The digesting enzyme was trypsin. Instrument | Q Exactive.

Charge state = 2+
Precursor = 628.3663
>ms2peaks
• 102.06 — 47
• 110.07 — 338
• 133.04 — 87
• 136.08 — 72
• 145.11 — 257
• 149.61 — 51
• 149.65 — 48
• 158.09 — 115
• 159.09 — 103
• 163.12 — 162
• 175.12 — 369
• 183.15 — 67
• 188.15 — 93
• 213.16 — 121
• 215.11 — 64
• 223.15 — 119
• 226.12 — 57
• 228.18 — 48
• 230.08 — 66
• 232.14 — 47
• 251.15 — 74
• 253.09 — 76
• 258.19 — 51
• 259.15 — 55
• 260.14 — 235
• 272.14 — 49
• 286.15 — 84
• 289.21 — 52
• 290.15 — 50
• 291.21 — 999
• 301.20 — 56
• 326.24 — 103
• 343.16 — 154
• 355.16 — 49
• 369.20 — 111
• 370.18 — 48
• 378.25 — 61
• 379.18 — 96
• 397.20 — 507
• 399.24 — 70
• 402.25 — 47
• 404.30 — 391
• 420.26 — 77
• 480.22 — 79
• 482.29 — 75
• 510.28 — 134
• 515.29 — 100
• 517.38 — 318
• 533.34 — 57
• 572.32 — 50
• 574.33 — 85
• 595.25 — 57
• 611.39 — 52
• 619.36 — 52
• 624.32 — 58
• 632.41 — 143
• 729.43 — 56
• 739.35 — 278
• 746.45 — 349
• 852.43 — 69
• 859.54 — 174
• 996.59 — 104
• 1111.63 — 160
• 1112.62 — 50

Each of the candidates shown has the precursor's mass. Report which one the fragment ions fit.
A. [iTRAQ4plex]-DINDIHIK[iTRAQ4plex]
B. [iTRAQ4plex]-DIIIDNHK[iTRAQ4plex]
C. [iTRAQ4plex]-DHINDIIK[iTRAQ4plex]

Candidate C.

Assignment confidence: secure
Peak assignments: y1 = 291.21 | y2 = 404.30 | y3 = 517.38 | y4 = 632.41 | y5 = 746.45 | y6 = 859.54 | y7 = 996.59 | b1 = 260.14 | b2 = 397.20 | b3 = 510.28 | b4 = 624.32 | b5 = 739.35 | b5++ = 370.18 | b6 = 852.43 | y5-NH3 = 729.43 | b2-H2O = 379.18 | a1 = 232.14 | a2 = 369.20 | a3 = 482.29 | parent-H2O++ = 619.36 | int(HI-CO) = 223.15 | int(ND) = 230.08 | int(HI) = 251.15 | int(IND) = 343.16 | int(HIND) = 480.22 | Imm-H = 110.07 | tag ion = 145.11